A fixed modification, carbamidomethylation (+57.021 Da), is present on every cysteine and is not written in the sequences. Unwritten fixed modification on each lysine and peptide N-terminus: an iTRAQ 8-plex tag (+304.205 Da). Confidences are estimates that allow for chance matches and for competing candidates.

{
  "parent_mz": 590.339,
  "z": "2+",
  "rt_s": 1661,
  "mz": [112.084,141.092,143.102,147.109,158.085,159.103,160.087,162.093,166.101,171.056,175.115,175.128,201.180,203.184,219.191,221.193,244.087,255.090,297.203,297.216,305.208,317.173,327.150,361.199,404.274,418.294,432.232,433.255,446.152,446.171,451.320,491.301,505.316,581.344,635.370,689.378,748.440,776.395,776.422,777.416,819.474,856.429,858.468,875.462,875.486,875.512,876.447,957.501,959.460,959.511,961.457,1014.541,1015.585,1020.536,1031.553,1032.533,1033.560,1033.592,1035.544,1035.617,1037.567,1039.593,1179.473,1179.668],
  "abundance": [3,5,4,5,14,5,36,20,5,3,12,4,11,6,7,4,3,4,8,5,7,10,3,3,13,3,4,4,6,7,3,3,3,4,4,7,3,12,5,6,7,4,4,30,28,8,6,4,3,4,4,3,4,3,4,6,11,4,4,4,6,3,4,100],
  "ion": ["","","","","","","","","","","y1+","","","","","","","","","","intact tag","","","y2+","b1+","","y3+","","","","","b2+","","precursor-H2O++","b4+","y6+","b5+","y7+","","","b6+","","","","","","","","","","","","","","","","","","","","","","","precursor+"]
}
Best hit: VSGSLAWR
Reliability: 90%
Not ruled out: n/a
Modified residues: only the fixed ones; Elemental formula: C46[13C]7H86N15[15N]O14; Calculated mass: 1178.6715 Da; Cleavages seen: 6 of 7; Protein: Peptide-N(4)-(N-acetyl-beta-glucosaminyl)asparagine amidase (Ngly1, Q9JI78); Position in protein: 456-463; Stretches of unproven order: G3-S4

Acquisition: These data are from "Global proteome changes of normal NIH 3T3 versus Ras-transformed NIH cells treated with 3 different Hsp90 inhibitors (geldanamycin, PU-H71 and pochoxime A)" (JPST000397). Sample origin: Mus musculus. Sample conditions: material: cultured fibroblast cells; time: 24 h treatment; medium: DMEM with 10% fetal bovine serum; mixed in run: normal NIH-3T3 and Ras-transformed NIH-3T3 cells treated with vehicle (DMSO), geldanamycin, PU-H71 or pochoxime A. Cleaved with trypsin. Note that the instrument was TripleTOF 5600.